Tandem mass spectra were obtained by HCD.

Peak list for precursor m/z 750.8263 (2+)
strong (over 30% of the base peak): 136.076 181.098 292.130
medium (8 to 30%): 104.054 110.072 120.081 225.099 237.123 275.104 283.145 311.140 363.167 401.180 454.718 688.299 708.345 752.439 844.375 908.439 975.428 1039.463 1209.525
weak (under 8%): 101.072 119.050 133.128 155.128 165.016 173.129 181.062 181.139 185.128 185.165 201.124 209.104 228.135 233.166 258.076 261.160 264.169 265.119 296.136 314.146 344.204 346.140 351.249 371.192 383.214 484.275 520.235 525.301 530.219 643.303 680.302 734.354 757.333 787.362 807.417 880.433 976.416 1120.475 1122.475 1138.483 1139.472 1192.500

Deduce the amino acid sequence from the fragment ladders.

The precursor has m/z 750.8263 and charge 2+, which gives a neutral mass of 1499.638 Da.

In the y series, reading runs from the C-terminus and begins at water plus a proton (19.018):
y(n) 314.146: +295.128 = a stretch of undetermined residues
y(n) 401.180: +87.034 = S
y(n) 530.219: +129.039 = E
y(n) 643.303: +113.084 = L/I
y(n) 757.333: +114.030 = N
y(n) 844.375: +87.042 = S
y(n) 975.428: +131.053 = M
y(n) 1138.483: +163.055 = Y
y(n) 1209.525: +71.042 = A
Remaining mass between the last y ion and MH+: 291.12 = possibly Q + Y

Reading the b ions from the N-terminus, with a proton (1.007) as the start:
b2 292.130: +291.123 = possibly Q + Y
b3 363.167: +71.037 = A

These singly charged ions give only part of the sequence: <gap 291.123>AYMSNLES<gap 295.128>. Each L may be isoleucine.

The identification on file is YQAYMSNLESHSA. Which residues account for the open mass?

The gap of 291.123 is YQ, calculated 291.122.
The gap of 295.128 is HSA, calculated 295.128.
Calculated mass 1499.635 Da; observed 1499.638 Da.

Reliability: almost certain
Fragment assignments: 136.076 [imm Y]; 292.130 [b2]; 363.167 [b3]; 110.072 [imm H]; 1209.525 [y11]; 401.180 [y4]; 844.375 [y8]; 275.104 [b2-NH3]; 975.428 [y9]; 225.099 [int. SH]; 104.054 [imm M]; 314.146 [y3]; 1138.483 [y10]; 101.072 [imm Q]; 757.333 [y7]; 296.136 [y3-H2O]; 346.140 [b3-NH3]; 530.219 [y5]; 1120.475 [y10-H2O]; 1192.500 [y11-NH3]; 643.303 [y6]; 228.135 [int. NL]